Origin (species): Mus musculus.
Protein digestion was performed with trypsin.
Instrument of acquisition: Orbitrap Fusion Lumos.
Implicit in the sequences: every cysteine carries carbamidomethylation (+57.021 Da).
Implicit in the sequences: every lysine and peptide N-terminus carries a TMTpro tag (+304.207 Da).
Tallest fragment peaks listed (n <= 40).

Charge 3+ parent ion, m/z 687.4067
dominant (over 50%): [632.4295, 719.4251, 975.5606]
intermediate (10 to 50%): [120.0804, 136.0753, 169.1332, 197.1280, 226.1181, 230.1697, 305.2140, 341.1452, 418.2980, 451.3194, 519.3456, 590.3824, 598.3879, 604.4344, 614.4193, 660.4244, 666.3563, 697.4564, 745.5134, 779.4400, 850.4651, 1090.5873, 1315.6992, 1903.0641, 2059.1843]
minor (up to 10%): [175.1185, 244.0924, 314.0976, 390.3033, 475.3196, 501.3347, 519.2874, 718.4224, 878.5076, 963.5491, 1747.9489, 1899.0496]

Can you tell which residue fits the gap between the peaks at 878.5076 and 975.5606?
For a gap of 97.0530, the match is proline (P), with residue mass 97.0528.

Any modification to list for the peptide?
None.

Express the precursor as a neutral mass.
Neutral mass = 3 × (m/z − 1.00728) = 2059.198 Da.

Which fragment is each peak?
175.1185 y(1) +R | 519.2874 y(5) | 666.3563 y(6) +F | 779.4400 y(7) +L | 878.5076 y(8) +V | 975.5606 y(9) +P | 1090.5873 y(10) +D | 1315.6992 y(12) +PQ | 418.2980 b(1) +I | 519.3456 b(2) +T | 632.4295 b(3) +I | 745.5134 b(4) +I | 501.3347 b(2)-18 | 614.4193 b(3)-18 | 390.3033 a(1) | 604.4344 a(3) | 169.1332 int(PV-28) | 197.1280 int(PV) | 226.1181 int(PQ) | 244.0924 int(QD) | 341.1452 int(PQD) | 120.0804 imm(F) | 305.2140 tag ion

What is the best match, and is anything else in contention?
ITIIPQDPVLFSGSLR (very strong, 99%)
Another precursor seems to contribute: TLAEMIDDTAVFK/3 at m/z 688.05, with 451.3194 y(1) | 590.3824 b(3) | 598.3879 y(2) | 697.4564 y(3) | 719.4251 b(4) | 850.4651 b(5) | 963.5491 b(6)